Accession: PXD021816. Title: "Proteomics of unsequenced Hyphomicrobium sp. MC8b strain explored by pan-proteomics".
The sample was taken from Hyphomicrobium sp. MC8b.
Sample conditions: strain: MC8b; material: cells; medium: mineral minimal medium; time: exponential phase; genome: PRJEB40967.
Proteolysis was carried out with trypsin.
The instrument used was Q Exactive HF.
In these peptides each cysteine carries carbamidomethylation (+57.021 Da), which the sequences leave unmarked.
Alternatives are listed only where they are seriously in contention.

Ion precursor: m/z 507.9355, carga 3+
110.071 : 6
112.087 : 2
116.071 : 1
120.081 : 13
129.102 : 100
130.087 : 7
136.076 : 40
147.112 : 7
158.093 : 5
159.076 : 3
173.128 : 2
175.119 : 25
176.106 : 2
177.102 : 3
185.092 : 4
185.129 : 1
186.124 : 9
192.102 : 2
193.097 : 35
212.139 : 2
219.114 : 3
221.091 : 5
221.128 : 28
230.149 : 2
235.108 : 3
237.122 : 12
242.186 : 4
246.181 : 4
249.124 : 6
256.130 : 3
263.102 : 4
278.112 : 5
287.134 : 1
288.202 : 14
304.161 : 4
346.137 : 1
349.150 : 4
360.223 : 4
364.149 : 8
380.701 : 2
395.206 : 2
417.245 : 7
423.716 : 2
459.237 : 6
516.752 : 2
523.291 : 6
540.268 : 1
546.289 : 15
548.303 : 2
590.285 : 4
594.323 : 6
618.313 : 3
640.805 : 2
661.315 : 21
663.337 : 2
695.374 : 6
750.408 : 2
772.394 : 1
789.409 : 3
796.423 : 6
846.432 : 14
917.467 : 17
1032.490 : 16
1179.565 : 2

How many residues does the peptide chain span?
Residue count: 13.

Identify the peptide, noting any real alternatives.
LKTFDDGKAEIER - 99%

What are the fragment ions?
112.087 -> imm R-NH3, 120.081 -> imm F, 158.093 -> y1-NH3, 175.119 -> y1, 242.186 -> b2, 287.134 -> y2-NH3, 304.161 -> y2, 346.137 -> internal TFD-H2O, 364.149 -> internal TFD, 417.245 -> y3, 459.237 -> y8^2+, 516.752 -> y9^2+, 546.289 -> y4, 590.285 -> y10^2+, 640.805 -> y11^2+, 917.467 -> y8, 1032.490 -> y9, 1179.565 -> y10

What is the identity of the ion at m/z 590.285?
It is y10^2+ at m/z 590.285: the last 10 residues (FDDGKAEIER), charge 2+.

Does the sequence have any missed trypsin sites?
Yes; the enzyme missed 2, after K2 and K8.

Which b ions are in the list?
b2.